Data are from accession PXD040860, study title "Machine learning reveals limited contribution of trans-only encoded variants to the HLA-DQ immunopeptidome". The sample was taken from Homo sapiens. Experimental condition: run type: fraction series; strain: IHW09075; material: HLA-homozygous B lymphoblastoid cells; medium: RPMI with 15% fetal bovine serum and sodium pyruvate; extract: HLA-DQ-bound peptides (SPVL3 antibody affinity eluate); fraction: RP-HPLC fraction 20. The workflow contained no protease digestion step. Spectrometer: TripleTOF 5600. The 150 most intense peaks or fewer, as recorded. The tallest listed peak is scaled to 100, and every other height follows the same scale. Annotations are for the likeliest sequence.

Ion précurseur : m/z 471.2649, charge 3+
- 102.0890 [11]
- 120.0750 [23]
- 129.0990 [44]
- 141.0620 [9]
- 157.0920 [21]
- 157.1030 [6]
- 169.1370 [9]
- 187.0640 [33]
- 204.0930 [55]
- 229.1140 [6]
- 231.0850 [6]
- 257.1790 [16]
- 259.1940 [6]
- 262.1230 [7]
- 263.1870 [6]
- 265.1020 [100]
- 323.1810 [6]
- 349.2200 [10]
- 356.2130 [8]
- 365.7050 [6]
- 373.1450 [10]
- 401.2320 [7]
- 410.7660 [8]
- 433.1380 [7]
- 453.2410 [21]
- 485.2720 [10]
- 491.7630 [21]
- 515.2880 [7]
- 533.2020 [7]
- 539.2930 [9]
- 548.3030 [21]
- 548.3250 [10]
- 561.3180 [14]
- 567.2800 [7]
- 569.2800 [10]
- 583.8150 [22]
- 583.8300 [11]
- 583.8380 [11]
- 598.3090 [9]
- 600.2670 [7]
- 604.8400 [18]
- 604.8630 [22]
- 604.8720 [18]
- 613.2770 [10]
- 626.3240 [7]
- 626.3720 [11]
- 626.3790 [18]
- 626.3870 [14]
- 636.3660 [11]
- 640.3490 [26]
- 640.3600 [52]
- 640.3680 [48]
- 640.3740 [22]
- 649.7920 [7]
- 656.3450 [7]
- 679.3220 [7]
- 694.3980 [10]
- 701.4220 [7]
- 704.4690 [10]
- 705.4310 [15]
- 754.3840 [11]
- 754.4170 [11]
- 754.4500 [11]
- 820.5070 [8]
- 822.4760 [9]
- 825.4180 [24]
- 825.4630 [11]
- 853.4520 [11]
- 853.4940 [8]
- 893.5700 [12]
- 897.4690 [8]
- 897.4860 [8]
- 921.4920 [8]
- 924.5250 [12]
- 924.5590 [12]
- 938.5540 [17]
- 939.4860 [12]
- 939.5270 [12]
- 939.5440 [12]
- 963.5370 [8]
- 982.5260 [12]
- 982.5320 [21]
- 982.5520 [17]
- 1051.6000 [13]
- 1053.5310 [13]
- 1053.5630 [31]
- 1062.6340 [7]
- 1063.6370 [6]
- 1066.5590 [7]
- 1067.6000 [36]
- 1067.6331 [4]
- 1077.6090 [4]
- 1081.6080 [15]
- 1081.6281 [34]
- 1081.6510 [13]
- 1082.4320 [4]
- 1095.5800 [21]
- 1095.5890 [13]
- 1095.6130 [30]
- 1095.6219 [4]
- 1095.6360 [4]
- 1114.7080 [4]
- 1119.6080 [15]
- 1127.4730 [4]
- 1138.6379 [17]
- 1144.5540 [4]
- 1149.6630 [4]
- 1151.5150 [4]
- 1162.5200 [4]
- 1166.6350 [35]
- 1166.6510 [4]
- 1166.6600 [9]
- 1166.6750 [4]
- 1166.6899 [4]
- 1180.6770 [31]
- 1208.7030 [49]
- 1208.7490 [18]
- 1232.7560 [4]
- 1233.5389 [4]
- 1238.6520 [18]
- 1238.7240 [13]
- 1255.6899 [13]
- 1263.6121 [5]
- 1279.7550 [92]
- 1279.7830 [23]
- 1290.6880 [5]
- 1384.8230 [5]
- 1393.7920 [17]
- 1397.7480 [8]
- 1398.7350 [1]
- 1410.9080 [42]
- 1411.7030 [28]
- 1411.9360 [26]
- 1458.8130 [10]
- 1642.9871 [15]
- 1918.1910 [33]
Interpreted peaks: 204.0930 -> y2; 1255.6899 -> y11; 157.0920 -> b2; 569.2800 -> b5; 626.3240 -> b6; 754.3840 -> b7; 853.4520 -> b8; 982.5260 -> b9; 491.7630 -> b9++; 1095.5890 -> b10; 548.3030 -> b10++; 1208.7030 -> b11; 604.8400 -> b11++; 1279.7550 -> b12; 640.3600 -> b12++; 187.0640 -> y2-NH3; 640.3680 -> y6-H2O; 825.4630 -> y8-H2O; 963.5370 -> y9-NH3; 1238.6520 -> y11-NH3; 1077.6090 -> b10-H2O; 539.2930 -> b10-H2O++; 129.0990 -> a2; 598.3090 -> a6; 1067.6000 -> a10; 1180.6770 -> a11; 323.1810 -> int HGK; 356.2130 -> int EII
Candidate peptides: {"GVFQHGKVEIIAN": "99%"}
Modified residues: none
Formula: C64H102N18O18
Monoisotopic mass: 1410.7619 Da
Explained intensity: 33%
Backbone bonds with an ion: 9 of 12
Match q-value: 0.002